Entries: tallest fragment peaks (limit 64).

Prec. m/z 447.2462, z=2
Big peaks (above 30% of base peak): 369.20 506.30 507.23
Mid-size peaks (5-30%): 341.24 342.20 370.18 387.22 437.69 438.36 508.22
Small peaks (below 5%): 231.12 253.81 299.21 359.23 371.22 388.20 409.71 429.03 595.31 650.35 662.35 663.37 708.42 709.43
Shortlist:
  NAITHLPAG: probable
PTMs: none
Elemental formula: C39H64N12O12
Monoisotopic mass: 892.4767 Da
Mass error: +1.3 ppm
Explained intensity: 5%
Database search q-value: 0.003
Protein: Carboxypeptidase N subunit 2 (CPN2, P22792)
Residues: 323-331
Organism: Homo sapiens
Measured neutral mass: 892.478 Da
Cleavage: one end was not made by the enzyme
Fragment matches:
299.21  b(3)
438.36  precursor-H2O(2+)
595.31  y(6)
650.35  b(6)
708.42  y(7)
709.43  y(7) iso1

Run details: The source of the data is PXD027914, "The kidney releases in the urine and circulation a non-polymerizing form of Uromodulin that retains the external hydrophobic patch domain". Sample species: Homo sapiens. Sample details: method: Orbitrap Fusion Lumos, chymotrypsin digest, CID. The proteins had been digested by chymotrypsin. MS2 fragmentation method: CID. The fragment scans are low resolution (about ±0.5 m/z).